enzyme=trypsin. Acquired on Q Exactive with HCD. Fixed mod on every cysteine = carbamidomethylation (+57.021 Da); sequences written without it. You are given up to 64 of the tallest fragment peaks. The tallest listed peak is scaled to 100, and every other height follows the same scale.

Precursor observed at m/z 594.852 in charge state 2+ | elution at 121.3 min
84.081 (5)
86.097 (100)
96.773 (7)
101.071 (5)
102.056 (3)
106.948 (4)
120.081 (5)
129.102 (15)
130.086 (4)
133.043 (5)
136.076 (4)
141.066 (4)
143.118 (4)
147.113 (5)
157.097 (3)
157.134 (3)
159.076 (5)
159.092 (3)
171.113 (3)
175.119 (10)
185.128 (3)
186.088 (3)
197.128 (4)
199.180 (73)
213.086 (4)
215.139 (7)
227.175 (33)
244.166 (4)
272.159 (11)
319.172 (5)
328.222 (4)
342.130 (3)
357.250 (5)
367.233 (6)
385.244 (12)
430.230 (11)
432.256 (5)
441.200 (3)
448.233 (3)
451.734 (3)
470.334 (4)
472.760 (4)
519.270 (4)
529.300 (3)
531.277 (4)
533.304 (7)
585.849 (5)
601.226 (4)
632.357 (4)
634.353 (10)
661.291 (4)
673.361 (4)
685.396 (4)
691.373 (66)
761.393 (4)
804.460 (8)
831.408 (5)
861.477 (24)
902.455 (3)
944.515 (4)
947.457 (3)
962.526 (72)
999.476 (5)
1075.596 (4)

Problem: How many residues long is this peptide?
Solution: The peptide is 12 residues long.

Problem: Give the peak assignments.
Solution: Imm-L/I = 86.097, a2 = 199.180, y10 = 962.526, y7 = 691.373, b2 = 227.175, y9 = 861.477, b4 = 385.244, int ITG = 272.159, y1 = 175.119, y6 = 634.353, y8 = 804.460, int IT = 215.139, y5 = 533.304, b4-18 = 367.233, y3 = 319.172, int TG = 159.076, y4 = 432.256, prec-18^2 = 585.849, a4 = 357.250, b3 = 328.222, y10-18 = 944.515, int GI-28 = 143.118, y10-18^2 = 472.760, int IT-18 = 197.128, y7-18 = 673.361, int TG-18 = 141.066, int GI = 171.113, y11-18^2 = 529.300

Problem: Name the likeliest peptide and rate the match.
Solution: IITGIGTTLSGR (high)

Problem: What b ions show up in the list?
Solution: b2, b3 and b4.

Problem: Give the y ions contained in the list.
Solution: y1, y3, y4, y5, y6, y7, y8, y9 and y10.

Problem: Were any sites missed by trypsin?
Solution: Zero.